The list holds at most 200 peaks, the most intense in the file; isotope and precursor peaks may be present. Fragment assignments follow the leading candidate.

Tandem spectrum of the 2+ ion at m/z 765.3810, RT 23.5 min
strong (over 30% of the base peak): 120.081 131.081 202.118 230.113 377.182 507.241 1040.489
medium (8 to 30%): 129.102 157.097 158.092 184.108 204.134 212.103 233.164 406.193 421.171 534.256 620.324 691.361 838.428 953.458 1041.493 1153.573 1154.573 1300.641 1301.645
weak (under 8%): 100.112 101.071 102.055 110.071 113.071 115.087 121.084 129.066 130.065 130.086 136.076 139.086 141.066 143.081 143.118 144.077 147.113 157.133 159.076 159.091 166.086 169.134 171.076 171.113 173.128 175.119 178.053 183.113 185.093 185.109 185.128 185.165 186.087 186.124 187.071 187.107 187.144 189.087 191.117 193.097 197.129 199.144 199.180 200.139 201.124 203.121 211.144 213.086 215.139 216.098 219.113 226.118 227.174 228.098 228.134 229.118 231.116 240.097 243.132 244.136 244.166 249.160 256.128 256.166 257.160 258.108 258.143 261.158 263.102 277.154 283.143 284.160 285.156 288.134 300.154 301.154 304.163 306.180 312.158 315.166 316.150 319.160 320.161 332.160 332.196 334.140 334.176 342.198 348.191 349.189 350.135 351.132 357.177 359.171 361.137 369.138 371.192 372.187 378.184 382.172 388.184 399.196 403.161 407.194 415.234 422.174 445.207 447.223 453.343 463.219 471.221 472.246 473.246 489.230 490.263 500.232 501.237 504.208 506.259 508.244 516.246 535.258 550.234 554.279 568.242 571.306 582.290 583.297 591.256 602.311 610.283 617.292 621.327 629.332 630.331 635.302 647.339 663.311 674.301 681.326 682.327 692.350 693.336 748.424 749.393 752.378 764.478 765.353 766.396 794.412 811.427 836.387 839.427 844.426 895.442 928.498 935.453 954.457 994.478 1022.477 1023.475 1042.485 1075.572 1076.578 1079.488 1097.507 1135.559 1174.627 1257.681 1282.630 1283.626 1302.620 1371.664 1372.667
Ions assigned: 230.113 b2; 202.118 a2; 1040.489 y10; 131.081 a1; 507.241 y5; 120.081 imm F; 377.182 b3; 1300.641 y12; 1153.573 y11; 620.324 y6; 421.171 internal-SDFA; 406.193 y4; 1041.493 y10 M+1; 1301.645 y12 M+1; 204.134 y2; 838.428 y8; 129.102 y1-H2O; 212.103 b2-H2O; 233.164 internal-FI-CO; 691.361 y7; 1154.573 y11 M+1; 953.458 y9; 350.135 internal-SDF; 508.244 y5 M+1; 231.116 b2 M+1; 319.160 y3; 261.158 internal-FI; 201.124 internal-IS; 147.113 y1; 203.121 a2 M+1; 839.427 y8 M+1; 463.219 internal-FISD; 489.230 y5-H2O; 378.184 b3 M+1; 334.140 internal-DFA; 219.113 internal-AF; 1022.477 y10-H2O; 187.144 internal-IT-CO; 215.139 internal-IT; 954.457 y9 M+1; 130.086 y1-NH3; 348.191 internal-FIS; 490.263 b4; 349.189 a3; 422.174 internal-SDFA M+1; 621.327 y6 M+1; 1135.559 y11-H2O; 447.223 internal-DFAI; 388.184 y4-H2O; 197.129 internal-IT-H2O; 186.124 y2-H2O; 159.076 b1; 602.311 y6-H2O; 157.133 internal-AI-CO; 407.194 y4 M+1; 173.128 internal-IS-CO; 1282.630 y12-H2O; 332.196 internal-AFI; 185.128 internal-AI; 359.171 b3-H2O; 935.453 y9-H2O; 191.117 internal-AF-CO; 121.084 imm F M+1; 183.113 internal-IS-H2O; 171.076 internal-TS-H2O; 1283.626 y12-H2O M+1; 263.102 internal-DF; 189.087 internal-TS; 320.161 y3 M+1; 1023.475 y10-H2O M+1; 187.107 y2-NH3; 361.137 internal-TSDG; 316.150 internal-ISD
Candidates, best first:
* (cam)-TAFISDFAITSDGK [80%]
Precursor neutral mass: 1528.747 Da

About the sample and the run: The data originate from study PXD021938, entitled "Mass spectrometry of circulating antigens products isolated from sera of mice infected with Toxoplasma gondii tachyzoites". Sample conditions: organism: Mus musculus infected with Toxoplasma gondii; material: serum; treatment: infection with T. gondii RH tachyzoites; time: 60 h post-infection; extract: immunoprecipitation with anti-ESA mouse serum, SDS-PAGE. The protease here was trypsin. The experiment used Q Exactive HF as its mass spectrometer.